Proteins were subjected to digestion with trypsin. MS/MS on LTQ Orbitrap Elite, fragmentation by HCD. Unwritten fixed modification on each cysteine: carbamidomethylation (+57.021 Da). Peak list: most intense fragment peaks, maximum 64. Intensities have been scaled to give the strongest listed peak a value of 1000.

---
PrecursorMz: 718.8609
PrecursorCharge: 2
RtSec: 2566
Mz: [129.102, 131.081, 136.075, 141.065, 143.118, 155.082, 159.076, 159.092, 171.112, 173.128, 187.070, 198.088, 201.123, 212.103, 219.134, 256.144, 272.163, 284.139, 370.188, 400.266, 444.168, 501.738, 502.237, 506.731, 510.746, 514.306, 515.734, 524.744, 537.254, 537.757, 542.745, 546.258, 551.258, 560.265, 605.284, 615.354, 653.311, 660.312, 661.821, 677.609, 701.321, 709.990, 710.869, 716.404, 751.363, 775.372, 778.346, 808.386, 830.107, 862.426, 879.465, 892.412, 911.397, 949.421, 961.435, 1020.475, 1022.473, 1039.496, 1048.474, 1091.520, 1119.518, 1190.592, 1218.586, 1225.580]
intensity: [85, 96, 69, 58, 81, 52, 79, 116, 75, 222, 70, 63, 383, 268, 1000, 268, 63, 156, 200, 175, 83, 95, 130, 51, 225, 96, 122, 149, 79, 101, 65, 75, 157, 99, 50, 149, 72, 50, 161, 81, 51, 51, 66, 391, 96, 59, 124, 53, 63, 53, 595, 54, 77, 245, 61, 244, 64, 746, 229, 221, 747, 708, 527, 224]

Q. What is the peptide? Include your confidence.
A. GTGENYRGNVAVTV
Probability: 99%

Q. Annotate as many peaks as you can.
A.
a2	131.081
Y immonium	136.075
b2-18	141.065
b2	159.076
b3-18	198.088
y2-18	201.123
y2	219.134
AVT internal	272.163
b10-18^2+	515.734
b10^2+	524.744
b11-18^2+	551.258
b11^2+	560.265
b13^2+	660.312
b7	778.346
b9	949.421
b10	1048.474
a11	1091.520
b11	1119.518
a12	1190.592
b12	1218.586

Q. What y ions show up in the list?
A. y2.

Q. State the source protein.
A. Plasminogen (PLG, P00747), residues 278 to 291.